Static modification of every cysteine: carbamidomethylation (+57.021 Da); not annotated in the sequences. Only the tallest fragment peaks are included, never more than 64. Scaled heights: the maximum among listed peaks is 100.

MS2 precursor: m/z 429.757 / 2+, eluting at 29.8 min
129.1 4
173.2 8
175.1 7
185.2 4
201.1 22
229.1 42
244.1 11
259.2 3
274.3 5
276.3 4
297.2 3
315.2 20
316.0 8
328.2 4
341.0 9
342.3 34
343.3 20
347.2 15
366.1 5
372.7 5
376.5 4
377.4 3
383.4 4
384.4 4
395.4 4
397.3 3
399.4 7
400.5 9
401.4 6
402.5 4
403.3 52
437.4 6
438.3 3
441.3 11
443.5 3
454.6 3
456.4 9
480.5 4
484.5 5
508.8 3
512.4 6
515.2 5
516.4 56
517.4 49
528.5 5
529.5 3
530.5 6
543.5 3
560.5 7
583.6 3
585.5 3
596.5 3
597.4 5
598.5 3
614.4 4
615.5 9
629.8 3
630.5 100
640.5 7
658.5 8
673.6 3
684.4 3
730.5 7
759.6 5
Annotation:
mz,ion
175.1,y1 +R
276.3,y2 +T
347.2,y3 +A
630.5,y6 +LVA
759.6,y7 +E
229.1,b2 +VE
342.3,b3 +L
441.3,b4 +V
512.4,b5 +A
684.4,b7 +AT
201.1,a2
Top candidate: VELVAATR (confidence 99%)
Modified residues: none
Elemental formula: C37H67N11O12
Monoisotopic mass: 857.4971 Da
Intensity explained: 36%
Bond coverage: 7 of 7
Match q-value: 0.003
Measured neutral mass: 857.499 Da
Order not shown by the fragments: none

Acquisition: The sample is from Rattus norvegicus. Recorded for this sample: material: brain membranes; extract: affinity purified protein complexes, in-gel tryptic digest. Protease: trypsin. Mass spectrometer: LTQ Orbitrap Elite. Fragments were measured at unit resolution, so match them within 0.5 m/z.